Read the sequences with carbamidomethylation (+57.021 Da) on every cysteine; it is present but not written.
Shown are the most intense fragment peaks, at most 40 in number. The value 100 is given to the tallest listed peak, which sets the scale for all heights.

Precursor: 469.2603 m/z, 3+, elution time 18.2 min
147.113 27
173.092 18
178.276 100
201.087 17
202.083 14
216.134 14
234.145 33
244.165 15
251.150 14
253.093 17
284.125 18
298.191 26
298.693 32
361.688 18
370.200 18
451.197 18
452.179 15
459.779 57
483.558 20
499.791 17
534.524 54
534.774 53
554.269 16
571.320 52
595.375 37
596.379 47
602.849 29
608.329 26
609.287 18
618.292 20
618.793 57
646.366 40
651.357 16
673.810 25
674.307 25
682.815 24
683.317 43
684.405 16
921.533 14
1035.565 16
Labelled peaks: y5 571.320, y11²⁺ 646.366, y2 234.145, y10²⁺ 602.849, y1 147.113, b5 608.329, b6²⁺ 361.688, b9 1035.565, y6 684.405, y2-H2O 216.134, b2 202.083
Leading candidate: NSIRHNLSLHSK - 99%
Modified residues: none
Chemical formula: C59H100N22O18
Monoisotopic mass: 1404.7586 Da
Precursor mass error: +0.3 ppm
Explained intensity: 25%
Cleavages seen: 8 of 11
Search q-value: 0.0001
Precursor neutral mass: 1404.759 Da

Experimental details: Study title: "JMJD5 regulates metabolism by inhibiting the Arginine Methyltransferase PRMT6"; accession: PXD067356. The study's record names Homo sapiens and Mus musculus. The study asks how the dioxygenase JMJD5 acts on its targets and identifies arginine hydroxylation of ISY1, which then inhibits PRMT6. These runs analyse ISY1 in the presence of wild-type or catalytically dead JMJD5, in triplicate, presumably to detect the JMJD5-dependent hydroxylation. Experimental condition: genotype: JMJD5 wild type. The sample was digested using trypsin. Spectra from Orbitrap Fusion Lumos, fragmentation method HCD.